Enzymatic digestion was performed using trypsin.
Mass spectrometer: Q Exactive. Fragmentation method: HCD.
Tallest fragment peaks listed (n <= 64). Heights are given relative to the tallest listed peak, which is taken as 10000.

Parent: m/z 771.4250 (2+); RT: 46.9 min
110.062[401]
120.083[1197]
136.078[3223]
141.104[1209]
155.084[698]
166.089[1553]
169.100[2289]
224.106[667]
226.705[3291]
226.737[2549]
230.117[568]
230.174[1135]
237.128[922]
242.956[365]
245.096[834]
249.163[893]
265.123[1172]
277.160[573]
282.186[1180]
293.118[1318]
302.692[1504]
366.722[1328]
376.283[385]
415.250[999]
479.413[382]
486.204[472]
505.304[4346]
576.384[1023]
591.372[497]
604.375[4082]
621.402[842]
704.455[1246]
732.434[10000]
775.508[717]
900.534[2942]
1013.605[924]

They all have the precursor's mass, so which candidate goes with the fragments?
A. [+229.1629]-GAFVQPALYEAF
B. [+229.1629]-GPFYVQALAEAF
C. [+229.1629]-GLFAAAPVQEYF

Answer: A
Series b and y, matched ions: 7 for A, 2 for B and 1 for C.

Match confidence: almost certain, 99%
Labelled peaks:
imm. F 120.083
imm. Y 136.078
internal PA-CO 141.104
y1 166.089
internal PA 169.100
cleaved tag 230.174
y2 237.128
internal LY-CO 249.163
internal YE-CO 265.123
internal LY 277.160
internal PAL 282.186
internal YE 293.118
b3 505.304
a4 576.384
b4 604.375
b5 732.434
b7 900.534
b8 1013.605